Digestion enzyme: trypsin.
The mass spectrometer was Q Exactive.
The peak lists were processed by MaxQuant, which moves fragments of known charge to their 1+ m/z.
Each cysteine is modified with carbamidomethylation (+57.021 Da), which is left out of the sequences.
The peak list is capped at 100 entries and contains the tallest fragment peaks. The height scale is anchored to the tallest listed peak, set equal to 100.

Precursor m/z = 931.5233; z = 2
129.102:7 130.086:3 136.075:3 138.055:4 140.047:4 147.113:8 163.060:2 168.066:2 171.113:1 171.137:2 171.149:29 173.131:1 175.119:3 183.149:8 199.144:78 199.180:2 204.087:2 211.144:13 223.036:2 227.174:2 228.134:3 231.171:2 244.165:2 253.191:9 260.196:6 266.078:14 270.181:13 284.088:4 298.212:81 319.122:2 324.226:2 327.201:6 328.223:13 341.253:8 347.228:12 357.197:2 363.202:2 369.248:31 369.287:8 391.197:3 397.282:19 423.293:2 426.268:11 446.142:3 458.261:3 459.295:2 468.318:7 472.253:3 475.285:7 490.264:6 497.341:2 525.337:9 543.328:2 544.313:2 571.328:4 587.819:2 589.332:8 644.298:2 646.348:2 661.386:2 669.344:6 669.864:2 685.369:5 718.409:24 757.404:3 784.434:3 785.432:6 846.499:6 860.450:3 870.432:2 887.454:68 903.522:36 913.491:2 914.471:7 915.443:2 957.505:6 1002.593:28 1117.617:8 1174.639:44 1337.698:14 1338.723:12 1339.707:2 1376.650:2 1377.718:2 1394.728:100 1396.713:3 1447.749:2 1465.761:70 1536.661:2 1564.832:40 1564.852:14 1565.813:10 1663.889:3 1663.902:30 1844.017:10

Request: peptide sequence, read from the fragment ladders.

The 2+ precursor at m/z 931.5233 corresponds to a neutral mass of 1861.032 Da.

Series: y; read from: C-terminus; start: water plus a proton (19.018):
y1 147.113: +128.095 = K
y2 260.196: +113.083 = L/I
y3 347.228: +87.032 = S
y4 475.285: +128.057 = Q
y6 661.386: +186.101 = possibly S + V (order not shown)
y7 718.409: +57.023 = G
y8 846.499: +128.090 = K
y9 903.522: +57.023 = G
y10 1002.593: +99.071 = V
y11 1117.617: +115.024 = D
y12 1174.639: +57.022 = G
y13 1337.698: +163.059 = Y
y14 1394.728: +57.030 = G
y15 1465.761: +71.033 = A
y16 1564.832: +99.071 = V
y17 1663.902: +99.070 = V
Delta (MH+ - last y): 198.14 = possibly V + V

b ladder (N-terminus first), start = proton (1.007):
b2 199.144: +198.137 = possibly V + V
b3 298.212: +99.068 = V
b4 397.282: +99.070 = V
b5 468.318: +71.036 = A
b6 525.337: +57.019 = G
b 860.450: +335.113 = a gap of unknown composition

These singly charged ions give only part of the sequence: (198.137 Da)VVAGYGDVGKG(186.101 Da)QSLK. I and L are not distinguished.

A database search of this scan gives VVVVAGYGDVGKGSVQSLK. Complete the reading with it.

VV accounts for the 198.137 gap (calc. 198.137).
SV accounts for the 186.101 gap (calc. 186.100).
The whole peptide comes to 1861.031 Da, against 1861.032 measured.

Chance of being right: 0.99
Peak assignments:
129.102	y1-H2O
130.086	y1-NH3
136.075	Y immonium
147.113	y1
171.113	internal VA
171.149	a2
199.144	b2
228.134	internal VQ
260.196	y2
270.181	internal VVA
298.212	b3
327.201	internal VVAG
347.228	y3
369.248	internal VVVA
369.287	a4
391.197	internal VAGY
397.282	b4
458.261	y4-NH3
468.318	b5
475.285	y4
497.341	a6
525.337	b6
587.819	y12^2
661.386	y6
685.369	b15-H2O^2
718.409	y7
846.499	y8
860.450	b9
903.522	y9
1002.593	y10
1117.617	y11
1174.639	y12
1337.698	y13
1394.728	y14
1447.749	y15-H2O
1465.761	y15
1564.832	y16
1663.902	y17